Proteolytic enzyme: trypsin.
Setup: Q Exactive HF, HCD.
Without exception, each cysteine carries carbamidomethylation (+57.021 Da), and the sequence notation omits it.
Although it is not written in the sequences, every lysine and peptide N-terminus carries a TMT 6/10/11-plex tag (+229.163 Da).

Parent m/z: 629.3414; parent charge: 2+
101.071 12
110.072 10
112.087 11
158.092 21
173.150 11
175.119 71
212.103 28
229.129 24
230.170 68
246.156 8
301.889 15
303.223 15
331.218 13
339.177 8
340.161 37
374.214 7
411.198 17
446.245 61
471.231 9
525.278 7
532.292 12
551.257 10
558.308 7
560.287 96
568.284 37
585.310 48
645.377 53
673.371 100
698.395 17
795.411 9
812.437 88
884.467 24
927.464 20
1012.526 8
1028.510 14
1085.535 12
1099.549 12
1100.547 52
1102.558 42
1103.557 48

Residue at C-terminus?
R (arginine).

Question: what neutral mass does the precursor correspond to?
1256.668 Da, calculated as (m/z − 1.00728) × 2.

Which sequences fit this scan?
1) TDNLPNQAR, probability 0.99

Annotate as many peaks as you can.
175.119 [y(1)]; 246.156 [y(2)]; 374.214 [y(3)]; 585.310 [y(5)]; 698.395 [y(6)]; 812.437 [y(7)]; 927.464 [y(8)]; 331.218 [b(1)]; 446.245 [b(2)]; 560.287 [b(3)]; 673.371 [b(4)]; 884.467 [b(6)]; 1012.526 [b(7)]; 158.092 [y(1)-NH3]; 229.129 [y(2)-NH3]; 471.231 [y(4)-NH3]; 568.284 [y(5)-NH3]; 795.411 [y(7)-NH3]; 303.223 [a(1)]; 532.292 [a(3)]; 645.377 [a(4)]; 212.103 [internal PN]; 340.161 [internal PNQ]; 411.198 [internal PNQA]; 101.071 [immonium Q]; 112.087 [immonium R-NH3]; 230.170 [tag ion]